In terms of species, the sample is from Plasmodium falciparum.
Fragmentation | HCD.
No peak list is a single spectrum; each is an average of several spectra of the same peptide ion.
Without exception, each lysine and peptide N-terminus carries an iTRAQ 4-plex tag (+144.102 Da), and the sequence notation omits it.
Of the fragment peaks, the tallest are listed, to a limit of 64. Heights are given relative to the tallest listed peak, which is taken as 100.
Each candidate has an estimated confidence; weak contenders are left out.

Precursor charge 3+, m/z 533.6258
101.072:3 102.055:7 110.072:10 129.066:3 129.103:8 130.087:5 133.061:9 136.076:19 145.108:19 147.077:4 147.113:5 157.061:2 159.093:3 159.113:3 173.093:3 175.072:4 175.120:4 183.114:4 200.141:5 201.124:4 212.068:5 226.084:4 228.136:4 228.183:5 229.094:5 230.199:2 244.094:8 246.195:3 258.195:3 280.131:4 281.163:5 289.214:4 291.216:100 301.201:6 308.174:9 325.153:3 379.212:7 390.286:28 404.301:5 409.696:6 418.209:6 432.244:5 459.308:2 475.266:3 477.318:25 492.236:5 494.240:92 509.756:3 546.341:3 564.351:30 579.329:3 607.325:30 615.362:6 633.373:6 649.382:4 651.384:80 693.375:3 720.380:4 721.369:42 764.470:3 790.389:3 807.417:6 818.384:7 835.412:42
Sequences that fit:
* YADINNISSSVK - 0.99
PTMs: only the fixed ones | Elemental formula: C64[13C]6H115N17[15N]2O23 | Calculated monoisotopic mass: 1597.8555 Da | Explained intensity: 78% | Source protein: Leucine aminopeptidase (LAP, Q8IL11) | Location: 541-552
Ions assigned:
136.076 Imm-Y
145.108 whole tag
147.077 internal SS-CO
157.061 internal SS-H2O
175.072 internal SS
183.114 internal IS-H2O
200.141 internal IN-CO
201.124 internal IS
228.136 internal IN
229.094 internal NN
291.216 y1
308.174 b1
379.212 b2
390.286 y2
459.308 y3-H2O
477.318 y3
494.240 b3
546.341 y4-H2O
564.351 y4
579.329 a4
607.325 b4
633.373 y5-H2O
651.384 y5
693.375 a5
721.369 b5
764.470 y6
807.417 a6
818.384 b6-NH3
835.412 b6